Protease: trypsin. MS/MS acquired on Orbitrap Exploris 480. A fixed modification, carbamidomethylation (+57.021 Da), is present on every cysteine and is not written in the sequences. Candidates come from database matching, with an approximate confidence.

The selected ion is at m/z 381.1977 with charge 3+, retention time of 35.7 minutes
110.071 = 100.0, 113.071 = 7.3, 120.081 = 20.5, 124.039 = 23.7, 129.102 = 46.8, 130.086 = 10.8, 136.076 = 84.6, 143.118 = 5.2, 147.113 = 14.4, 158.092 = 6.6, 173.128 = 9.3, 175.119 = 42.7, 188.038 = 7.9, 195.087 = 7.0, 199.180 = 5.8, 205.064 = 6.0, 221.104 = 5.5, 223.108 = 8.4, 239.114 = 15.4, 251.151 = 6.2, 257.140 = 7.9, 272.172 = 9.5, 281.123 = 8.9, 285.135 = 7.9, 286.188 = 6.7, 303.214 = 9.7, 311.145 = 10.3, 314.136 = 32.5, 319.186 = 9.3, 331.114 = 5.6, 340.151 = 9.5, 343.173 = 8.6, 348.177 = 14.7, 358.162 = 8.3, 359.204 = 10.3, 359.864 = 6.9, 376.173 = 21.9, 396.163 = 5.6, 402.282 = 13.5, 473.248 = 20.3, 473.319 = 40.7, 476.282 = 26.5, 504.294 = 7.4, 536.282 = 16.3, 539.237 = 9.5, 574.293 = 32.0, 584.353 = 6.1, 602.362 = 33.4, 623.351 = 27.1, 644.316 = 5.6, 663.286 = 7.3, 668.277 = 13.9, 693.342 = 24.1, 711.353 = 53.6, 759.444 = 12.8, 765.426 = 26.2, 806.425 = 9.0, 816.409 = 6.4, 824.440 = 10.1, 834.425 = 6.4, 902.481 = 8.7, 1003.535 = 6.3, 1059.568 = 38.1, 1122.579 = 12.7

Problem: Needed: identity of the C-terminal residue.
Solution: Arginine, i.e. R.

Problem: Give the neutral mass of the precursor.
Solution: Take the m/z, subtract 1.00728, multiply what remains by 3, and you get 1140.571 Da.

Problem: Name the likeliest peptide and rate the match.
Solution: {"GM(+15.99)IIHTNSPR": "firm, 99%"}

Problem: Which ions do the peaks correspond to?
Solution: 110.071 is imm H, 158.092 is y1-NH3, 175.119 is y1, 205.064 is b2, 272.172 is y2, 359.204 is y3, 359.864 is prec-CH4SO+++, 473.248 is y4, 504.294 is b5-CH4SO, 574.293 is y5, 693.342 is y6-H2O, 711.353 is y6, 806.425 is y7-H2O, 824.440 is y7

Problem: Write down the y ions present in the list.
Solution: y1, y2, y3, y4, y5, y6 and y7.

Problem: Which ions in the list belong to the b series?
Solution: b2.